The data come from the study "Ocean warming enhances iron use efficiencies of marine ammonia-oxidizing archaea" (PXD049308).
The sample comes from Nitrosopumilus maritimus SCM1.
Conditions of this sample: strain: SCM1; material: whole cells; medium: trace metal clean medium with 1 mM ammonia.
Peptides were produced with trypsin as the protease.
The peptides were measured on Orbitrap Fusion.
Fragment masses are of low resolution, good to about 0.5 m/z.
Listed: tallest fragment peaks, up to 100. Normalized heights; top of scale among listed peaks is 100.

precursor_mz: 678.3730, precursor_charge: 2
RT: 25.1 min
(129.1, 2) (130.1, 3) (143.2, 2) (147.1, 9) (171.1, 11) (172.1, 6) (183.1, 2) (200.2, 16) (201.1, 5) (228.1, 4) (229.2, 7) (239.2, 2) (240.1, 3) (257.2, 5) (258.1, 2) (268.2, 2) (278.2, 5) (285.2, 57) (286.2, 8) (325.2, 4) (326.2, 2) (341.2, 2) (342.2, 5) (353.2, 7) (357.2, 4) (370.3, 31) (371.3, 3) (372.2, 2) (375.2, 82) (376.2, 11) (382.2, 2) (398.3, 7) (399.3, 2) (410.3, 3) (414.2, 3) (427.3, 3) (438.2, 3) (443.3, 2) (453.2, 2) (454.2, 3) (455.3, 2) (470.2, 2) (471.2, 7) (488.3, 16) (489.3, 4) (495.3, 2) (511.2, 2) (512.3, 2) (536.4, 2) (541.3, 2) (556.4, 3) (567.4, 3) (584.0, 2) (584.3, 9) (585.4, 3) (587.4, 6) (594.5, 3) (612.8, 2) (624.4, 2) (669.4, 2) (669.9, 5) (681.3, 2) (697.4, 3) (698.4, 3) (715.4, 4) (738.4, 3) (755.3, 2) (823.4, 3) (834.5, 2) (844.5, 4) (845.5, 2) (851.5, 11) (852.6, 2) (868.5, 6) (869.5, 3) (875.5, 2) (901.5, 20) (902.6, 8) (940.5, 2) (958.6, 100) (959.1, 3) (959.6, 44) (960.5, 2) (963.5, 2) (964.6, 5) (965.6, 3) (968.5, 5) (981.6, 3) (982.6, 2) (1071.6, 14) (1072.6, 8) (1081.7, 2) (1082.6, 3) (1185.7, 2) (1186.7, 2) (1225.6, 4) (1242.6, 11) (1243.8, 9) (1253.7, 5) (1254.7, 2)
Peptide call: IGNIGGEQVLPMK (prob. 0.99)
Formula: C59H102N16O18S
Monoisotopic mass: 1354.7279 Da
Precursor error: +2.6 ppm
Explained intensity: 70%
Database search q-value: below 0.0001
Organism: Nitrosopumilus maritimus
Precursor neutral mass: 1354.731 Da
Order taken from the database: none
Annotation: 130.1 [y1-NH3+], 147.1 [y1+], 171.1 [b2+], 257.2 [a3+], 268.2 [b3-NH3+], 278.2 [y2+], 285.2 [b3+], 357.2 [y3-H2O+], 370.3 [a4+], 375.2 [y3+], 376.2 [y3+ M+1], 398.3 [b4+], 399.3 [b4+ M+1], 427.3 [a5+], 438.2 [b5-NH3+], 488.3 [y4+], 489.3 [y4+ M+1], 495.3 [b6-NH3+], 536.4 [y10++], 584.3 [y11-H2O++], 587.4 [y5+], 624.4 [b7-NH3+], 697.4 [y6-H2O+], 698.4 [y6-NH3+], 715.4 [y6+], 844.5 [y7+], 845.5 [y7+ M+1], 851.5 [b9-NH3+], 852.6 [b9-NH3+ M+1], 868.5 [b9+], 869.5 [b9+ M+1], 901.5 [y8+], 902.6 [y8+ M+1], 958.6 [y9+], 963.5 [b10-H2O+], 964.6 [b10-NH3+], 965.6 [b10-NH3+ M+1], 981.6 [b10+], 982.6 [b10+ M+1], 1071.6 [y10+], 1072.6 [y10+ M+1], 1185.7 [y11+], 1186.7 [y11+ M+1], 1225.6 [y12-NH3+], 1242.6 [y12+], 1243.8 [y12+ M+1]